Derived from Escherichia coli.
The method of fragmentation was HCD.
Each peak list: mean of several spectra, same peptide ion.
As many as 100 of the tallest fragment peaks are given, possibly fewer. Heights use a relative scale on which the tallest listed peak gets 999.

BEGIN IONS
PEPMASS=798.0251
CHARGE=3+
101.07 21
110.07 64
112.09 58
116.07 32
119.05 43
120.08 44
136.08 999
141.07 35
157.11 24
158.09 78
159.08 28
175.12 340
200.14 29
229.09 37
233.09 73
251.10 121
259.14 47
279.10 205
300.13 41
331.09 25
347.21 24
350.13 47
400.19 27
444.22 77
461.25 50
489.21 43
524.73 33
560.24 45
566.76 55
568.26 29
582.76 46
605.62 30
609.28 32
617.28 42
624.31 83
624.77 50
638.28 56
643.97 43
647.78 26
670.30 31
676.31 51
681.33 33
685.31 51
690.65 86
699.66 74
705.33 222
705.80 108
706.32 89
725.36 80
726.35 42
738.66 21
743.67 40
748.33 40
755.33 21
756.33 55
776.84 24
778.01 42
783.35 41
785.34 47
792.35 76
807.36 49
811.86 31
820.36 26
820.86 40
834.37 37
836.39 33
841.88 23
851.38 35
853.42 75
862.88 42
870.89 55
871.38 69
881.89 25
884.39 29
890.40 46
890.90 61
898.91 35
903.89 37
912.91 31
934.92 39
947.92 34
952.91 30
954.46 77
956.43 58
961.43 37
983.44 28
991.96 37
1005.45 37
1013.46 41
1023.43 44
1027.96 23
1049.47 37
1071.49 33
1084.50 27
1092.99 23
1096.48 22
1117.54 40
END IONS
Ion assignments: 175.12 y1 | 347.21 y3 | 461.25 y4 | 624.31 y5 | 725.36 y6 | 853.42 y7 | 954.46 y8 | 743.67 y19^3 | 157.11 y1-18 | 158.09 y1-17 | 259.14 y2-17 | 444.22 y4-17 | 836.39 y7-17 | 792.35 precursor-17^3 | 300.13 int. ANN | 101.07 imm Q | 112.09 imm R-17 | 136.08 imm Y | 726.35 y6+i
Possible sequences:
* YDANNIYLAAQYTQTYNATR + a potassium ion in place of a proton (+37.956 Da) (site open) (strong, 90%)
Source protein: Outer membrane porin C (ompC, P06996)
Protein's organism: Escherichia coli